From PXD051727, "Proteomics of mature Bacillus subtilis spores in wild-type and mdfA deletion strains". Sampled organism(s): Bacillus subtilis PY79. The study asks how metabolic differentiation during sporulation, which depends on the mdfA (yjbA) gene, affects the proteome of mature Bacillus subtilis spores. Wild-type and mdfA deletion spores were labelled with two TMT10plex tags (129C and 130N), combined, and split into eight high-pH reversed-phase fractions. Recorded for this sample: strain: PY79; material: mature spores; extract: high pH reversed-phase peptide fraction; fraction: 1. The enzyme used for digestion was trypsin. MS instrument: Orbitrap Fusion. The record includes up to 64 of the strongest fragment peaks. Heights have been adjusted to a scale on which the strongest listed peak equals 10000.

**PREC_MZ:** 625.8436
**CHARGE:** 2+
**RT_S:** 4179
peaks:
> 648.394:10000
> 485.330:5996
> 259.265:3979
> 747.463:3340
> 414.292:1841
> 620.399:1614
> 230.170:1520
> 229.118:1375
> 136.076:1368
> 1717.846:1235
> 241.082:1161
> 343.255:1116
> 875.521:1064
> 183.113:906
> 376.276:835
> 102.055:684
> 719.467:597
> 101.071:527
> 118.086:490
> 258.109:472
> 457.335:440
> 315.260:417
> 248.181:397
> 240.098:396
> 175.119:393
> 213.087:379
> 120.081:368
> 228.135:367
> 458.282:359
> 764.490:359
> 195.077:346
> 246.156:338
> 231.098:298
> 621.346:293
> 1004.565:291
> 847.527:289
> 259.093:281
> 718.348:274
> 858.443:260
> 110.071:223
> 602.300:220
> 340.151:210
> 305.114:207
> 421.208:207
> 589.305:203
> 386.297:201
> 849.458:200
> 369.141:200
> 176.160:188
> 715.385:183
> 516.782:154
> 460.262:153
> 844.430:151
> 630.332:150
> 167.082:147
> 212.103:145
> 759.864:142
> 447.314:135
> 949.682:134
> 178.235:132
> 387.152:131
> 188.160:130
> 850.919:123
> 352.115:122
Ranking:
  (tmt)-LAAYVQEEV | 0.99
PTMs: a TMT 6/10/11-plex tag on the N-terminus; Molecular formula: C54[13C]4H92N11[15N]O18; Calculated mass: 1249.6757 Da; Precursor mass error: -2.4 ppm; Intensity explained: 72%; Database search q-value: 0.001; Protein: HPr-like protein Crh (crh, O06976); Stretches of unproven order: none
Peak labels: 101.07 -> immonium Q | 102.06 -> immonium E | 118.09 -> y1 | 136.08 -> immonium Y | 228.14 -> int VQ | 229.12 -> y2-H2O | 230.17 -> cleaved tag | 231.10 -> int EE-CO | 240.10 -> int QE-H2O | 241.08 -> int EE-H2O | 258.11 -> int QE | 259.09 -> int EE | 315.26 -> a1 | 343.26 -> b1 | 369.14 -> int QEE-H2O | 386.30 -> a2 | 387.15 -> int QEE | 414.29 -> b2 | 457.34 -> a3 | 485.33 -> b3 | 620.40 -> a4 | 648.39 -> b4 | 719.47 -> a5 | 747.46 -> b5 | 847.53 -> a6 | 875.52 -> b6 | 1004.57 -> b7